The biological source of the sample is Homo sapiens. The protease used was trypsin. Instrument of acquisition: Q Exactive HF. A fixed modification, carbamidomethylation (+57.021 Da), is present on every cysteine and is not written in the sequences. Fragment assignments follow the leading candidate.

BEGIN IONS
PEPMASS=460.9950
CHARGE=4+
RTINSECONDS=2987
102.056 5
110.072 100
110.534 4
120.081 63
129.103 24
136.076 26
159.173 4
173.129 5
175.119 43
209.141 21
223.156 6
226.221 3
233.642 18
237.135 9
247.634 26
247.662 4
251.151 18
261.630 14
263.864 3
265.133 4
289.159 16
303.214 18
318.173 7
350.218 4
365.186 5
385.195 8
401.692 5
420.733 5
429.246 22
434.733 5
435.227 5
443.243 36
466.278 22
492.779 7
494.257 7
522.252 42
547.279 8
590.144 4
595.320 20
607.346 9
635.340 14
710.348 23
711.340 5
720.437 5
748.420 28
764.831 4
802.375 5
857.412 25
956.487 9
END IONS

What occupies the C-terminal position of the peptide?
Residue: arginine (R).

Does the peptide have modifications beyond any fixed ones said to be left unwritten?
None to report.

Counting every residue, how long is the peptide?
The peptide is 14 residues long.

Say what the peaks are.
102.056 = Imm-E, 110.072 = Imm-H, 120.081 = Imm-F, 136.076 = Imm-Y, 175.119 = y1, 209.141 = int(HV-CO), 223.156 = int(HL-CO), 233.642 = y3^2+, 237.135 = int(HV), 251.151 = int(HL), 261.630 = b4^2+, 289.159 = y4-H2O^2+, 303.214 = y2, 318.173 = b5^2+, 350.218 = int(LHV), 365.186 = y8^3+, 385.195 = b3, 434.733 = b7-NH3^2+, 443.243 = b7^2+, 466.278 = y3, 492.779 = b8^2+, 494.257 = a4, 522.252 = b4, 547.279 = y8^2+, 595.320 = y4, 607.346 = a5, 635.340 = b5, 710.348 = y5, 748.420 = b6, 857.412 = y6, 956.487 = y7

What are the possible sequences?
NRNHLLHVFDEYKR
Posterior probability: 0.99

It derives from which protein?
Annexin A4 (ANXA4, P09525), residues 201 to 214.

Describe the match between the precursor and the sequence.
The calculated m/z is 460.9946, so the error is +0.9 ppm.

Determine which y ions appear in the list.
y1, y2, y3, y4, y5, y6, y7 and y8.

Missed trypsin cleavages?
Total missed: 2 (after R2 and K13).